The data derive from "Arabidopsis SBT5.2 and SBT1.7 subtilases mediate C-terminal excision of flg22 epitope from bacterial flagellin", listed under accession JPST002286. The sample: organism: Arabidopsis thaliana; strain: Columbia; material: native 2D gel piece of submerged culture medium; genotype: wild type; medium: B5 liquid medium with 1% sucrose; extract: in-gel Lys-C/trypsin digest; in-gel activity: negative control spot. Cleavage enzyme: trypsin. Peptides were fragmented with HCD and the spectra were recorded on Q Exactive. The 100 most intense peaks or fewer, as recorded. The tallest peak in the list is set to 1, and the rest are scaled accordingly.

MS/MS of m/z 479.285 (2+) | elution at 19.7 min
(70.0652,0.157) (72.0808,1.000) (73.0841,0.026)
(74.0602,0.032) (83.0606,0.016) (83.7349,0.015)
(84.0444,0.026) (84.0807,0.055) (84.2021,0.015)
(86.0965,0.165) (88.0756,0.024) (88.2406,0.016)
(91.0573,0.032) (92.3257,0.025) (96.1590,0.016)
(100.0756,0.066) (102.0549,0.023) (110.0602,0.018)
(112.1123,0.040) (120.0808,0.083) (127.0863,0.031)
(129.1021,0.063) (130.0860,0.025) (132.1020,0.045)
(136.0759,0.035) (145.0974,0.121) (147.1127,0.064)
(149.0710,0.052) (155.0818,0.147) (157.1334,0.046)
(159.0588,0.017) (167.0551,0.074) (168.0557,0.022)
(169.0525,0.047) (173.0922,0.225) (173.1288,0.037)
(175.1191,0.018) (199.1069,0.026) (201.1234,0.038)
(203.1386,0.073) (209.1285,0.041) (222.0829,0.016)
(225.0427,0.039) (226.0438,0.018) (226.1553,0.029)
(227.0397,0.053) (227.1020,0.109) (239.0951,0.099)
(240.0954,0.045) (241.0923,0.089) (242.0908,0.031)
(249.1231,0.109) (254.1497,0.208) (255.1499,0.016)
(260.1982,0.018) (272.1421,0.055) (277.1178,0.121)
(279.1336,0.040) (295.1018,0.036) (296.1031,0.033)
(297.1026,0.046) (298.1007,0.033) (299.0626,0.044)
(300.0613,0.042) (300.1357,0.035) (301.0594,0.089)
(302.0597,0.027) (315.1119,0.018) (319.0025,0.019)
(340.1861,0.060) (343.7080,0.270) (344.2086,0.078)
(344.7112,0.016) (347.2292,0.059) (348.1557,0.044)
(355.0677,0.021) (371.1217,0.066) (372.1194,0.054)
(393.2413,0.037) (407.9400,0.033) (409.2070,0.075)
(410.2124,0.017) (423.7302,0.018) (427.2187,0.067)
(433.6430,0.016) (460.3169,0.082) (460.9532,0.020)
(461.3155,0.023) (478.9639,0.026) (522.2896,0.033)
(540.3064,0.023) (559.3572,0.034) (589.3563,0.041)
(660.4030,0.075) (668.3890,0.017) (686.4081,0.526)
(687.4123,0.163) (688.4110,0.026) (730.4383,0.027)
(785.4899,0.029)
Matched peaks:
y1 147.1127
y2 260.1982
y3 347.2292
y4 460.3169
y5 589.3563
y6 686.4081
y6 2+ 343.7080
y7 2+ 393.2413
b2 173.0922
y1-H2O 129.1021
y1-NH3 130.0860
b2-H2O 155.0818
b3-H2O 254.1497
a2 145.0974
internal TV-CO 173.1288
internal PE-CO 199.1069
internal TV 201.1234
internal PE 227.1020
internal PEL 340.1861
internal TVPE 427.2187
internal PELSI 540.3064
imm P 70.0652
imm V 72.0808
imm T 74.0602
imm E-H2O 84.0444
imm K-NH3 84.0807
imm L/I 86.0965
imm E 102.0549
imm V isotope 73.0841
y6 2+ isotope 344.2086
y6 2+ 2nd isotope 344.7112
y6 isotope 687.4123
y6 2nd isotope 688.4110
Peptide call: ATVPELSIK
Conf.: confident
Molecular formula: C43H76N10O14; Calculated monoisotopic mass: 956.5542 Da; Share of listed intensity explained: 60%; Bond coverage: 7 of 8; Measured neutral mass: 956.555 Da; Order taken from the database: A1-T2